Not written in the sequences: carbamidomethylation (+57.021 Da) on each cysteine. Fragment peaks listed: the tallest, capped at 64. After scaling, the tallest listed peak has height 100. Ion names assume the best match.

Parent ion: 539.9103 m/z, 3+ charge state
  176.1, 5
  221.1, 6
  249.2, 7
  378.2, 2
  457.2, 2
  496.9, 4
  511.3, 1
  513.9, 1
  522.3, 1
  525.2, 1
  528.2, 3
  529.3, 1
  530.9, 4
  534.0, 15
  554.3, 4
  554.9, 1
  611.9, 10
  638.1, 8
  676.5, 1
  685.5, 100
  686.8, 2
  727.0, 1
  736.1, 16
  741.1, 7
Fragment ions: 685.5 = y10(2+); 736.1 = y11(2+); 534.0 = precursor-18(3+); 611.9 = y9(2+); 249.2 = b2; 221.1 = a2; 496.9 = y7(2+); 554.3 = y8(2+); 457.2 = y10(3+)
Assignment: FTFDDYTMHWVR
Confidence in the match: fairly confident, 90%
PTMs: none
Formula: C76H100N18O20S
Monoisotopic mass: 1616.7082 Da
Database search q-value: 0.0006
Protein: Immunoglobulin heavy variable 3-43 (IGHV3-43, A0A0B4J1X8)
Order taken from the database: Y6-R12

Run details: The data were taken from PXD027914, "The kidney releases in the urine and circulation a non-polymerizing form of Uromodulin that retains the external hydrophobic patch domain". Organism of origin: Homo sapiens. Sample details: method: Orbitrap Fusion Lumos, trypsin digest, CID. The protease here was trypsin. Spectra were acquired by CID fragmentation. The fragment scans are low resolution (about ±0.5 m/z).